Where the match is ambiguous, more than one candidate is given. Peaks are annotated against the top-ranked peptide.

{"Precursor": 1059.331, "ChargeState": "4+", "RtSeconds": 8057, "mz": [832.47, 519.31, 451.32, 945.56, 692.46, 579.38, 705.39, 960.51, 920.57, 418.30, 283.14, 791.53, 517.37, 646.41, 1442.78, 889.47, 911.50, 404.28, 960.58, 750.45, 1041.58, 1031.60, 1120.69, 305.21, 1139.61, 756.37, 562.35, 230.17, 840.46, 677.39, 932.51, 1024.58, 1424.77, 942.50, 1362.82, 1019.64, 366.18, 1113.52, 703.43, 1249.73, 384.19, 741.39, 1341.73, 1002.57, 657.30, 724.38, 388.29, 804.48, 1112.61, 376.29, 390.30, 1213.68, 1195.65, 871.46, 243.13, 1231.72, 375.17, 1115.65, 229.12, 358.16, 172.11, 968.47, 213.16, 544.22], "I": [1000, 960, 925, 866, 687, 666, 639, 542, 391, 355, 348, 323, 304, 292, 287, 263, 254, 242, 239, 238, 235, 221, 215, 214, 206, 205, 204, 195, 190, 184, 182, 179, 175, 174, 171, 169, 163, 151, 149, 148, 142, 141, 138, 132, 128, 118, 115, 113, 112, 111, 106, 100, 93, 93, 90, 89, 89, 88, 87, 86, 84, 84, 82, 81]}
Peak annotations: 451.32 is y1, 579.38 is y2, 692.46 is y3, 791.53 is y4, 920.57 is y5, 1019.64 is y6, 1120.69 is y7, 1249.73 is y8, 1362.82 is y9, 418.30 is b1, 517.37 is b2, 646.41 is b3, 703.43 is b4, 832.47 is b5, 945.56 is b6, 1213.68 is b9, 1341.73 is b10, 1442.78 is b11, 562.35 is y2-NH3, 1231.72 is y8-H2O, 1424.77 is b11-H2O, 390.30 is a1, 804.48 is a5, 213.16 is LV internal, 229.12 is VE internal, 243.13 is EI internal, 283.14 is PGQ internal, 358.16 is IED internal, 375.17 is TC[+57.0215]L internal, 384.19 is PGQT internal, 544.22 is PGQTC[+57.0215] internal, 657.30 is PGQTC[+57.0215]L internal, 305.21 is whole tag
Best hit: [+304.2071]-LVEGEINPGQTC[+57.0215]LVIEDVVTSGASVLETVEVLQK[+304.2071]
Chance of being right: 99%
Other possibilities: none found
Mods: a TMTpro tag on the N-terminus, carbamidomethylation on C12 and a TMTpro tag on K34 | Backbone bonds with an ion: 18 of 33 | Residues the ladder does not order: N7-G9, C12-V25

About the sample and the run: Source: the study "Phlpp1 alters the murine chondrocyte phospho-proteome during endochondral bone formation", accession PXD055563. Material from Mus musculus was analysed. Protein digestion was performed with trypsin. Data were collected on Orbitrap Fusion Lumos.